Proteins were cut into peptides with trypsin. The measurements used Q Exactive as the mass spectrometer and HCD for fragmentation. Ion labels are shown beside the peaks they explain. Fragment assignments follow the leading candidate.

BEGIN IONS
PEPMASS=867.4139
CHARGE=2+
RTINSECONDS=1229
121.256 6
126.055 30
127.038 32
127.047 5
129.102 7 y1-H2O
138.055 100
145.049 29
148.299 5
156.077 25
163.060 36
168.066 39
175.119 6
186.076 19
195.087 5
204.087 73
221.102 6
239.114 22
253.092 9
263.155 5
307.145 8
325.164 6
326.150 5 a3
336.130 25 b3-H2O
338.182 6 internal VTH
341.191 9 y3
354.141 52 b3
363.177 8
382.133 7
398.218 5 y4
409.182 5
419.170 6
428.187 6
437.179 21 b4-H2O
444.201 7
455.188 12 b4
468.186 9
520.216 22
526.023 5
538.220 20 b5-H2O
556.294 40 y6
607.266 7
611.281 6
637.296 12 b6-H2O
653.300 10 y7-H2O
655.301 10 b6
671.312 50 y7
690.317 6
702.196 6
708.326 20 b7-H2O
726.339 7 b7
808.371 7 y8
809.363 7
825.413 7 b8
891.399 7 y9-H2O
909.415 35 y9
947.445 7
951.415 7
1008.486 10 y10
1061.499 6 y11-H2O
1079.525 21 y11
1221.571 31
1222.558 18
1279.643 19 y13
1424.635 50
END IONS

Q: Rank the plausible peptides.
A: {"TDHTTVAVTHDGTGHGK": "99%"}

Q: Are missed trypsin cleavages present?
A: Missed sites: 0.

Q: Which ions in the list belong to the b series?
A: b3, b4, b6, b7 and b8.

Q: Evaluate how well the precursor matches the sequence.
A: m/z calculated: 867.4137. Resulting error: +0.2 ppm.

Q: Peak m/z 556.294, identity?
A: You are looking at y6 at m/z 556.294, which corresponds to the last 6 residues (GTGHGK), charge 1+.